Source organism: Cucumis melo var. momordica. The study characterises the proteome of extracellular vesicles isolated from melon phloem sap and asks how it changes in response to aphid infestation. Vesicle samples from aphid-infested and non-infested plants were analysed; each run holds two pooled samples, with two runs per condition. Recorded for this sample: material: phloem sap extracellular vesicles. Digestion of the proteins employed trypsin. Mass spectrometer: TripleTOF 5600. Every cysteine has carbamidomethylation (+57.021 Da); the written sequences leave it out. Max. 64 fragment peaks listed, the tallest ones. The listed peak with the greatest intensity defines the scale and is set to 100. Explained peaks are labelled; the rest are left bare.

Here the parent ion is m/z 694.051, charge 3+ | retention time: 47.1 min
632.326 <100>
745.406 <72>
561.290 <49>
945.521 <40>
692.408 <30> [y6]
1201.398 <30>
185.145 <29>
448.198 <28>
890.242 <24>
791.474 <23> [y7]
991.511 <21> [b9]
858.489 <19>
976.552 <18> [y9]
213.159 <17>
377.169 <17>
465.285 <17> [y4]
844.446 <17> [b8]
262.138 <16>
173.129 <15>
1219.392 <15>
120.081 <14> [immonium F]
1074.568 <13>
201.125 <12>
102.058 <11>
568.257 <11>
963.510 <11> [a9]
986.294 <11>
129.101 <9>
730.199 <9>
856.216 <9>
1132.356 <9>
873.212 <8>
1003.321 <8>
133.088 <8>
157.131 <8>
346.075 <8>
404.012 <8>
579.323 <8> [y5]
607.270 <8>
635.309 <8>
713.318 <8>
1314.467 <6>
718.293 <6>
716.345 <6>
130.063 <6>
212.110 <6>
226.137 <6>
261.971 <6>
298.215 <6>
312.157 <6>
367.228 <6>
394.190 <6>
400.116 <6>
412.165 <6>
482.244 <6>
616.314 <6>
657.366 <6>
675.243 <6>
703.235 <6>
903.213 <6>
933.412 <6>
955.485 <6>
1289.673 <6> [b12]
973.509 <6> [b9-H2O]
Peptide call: EDKTGSLLFIGQVLNPLVH [90%]
Modified residues: none | Share of listed intensity explained: 18% | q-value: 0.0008 | Order not shown by the fragments: E1-L8, G11-Q12, P16-H19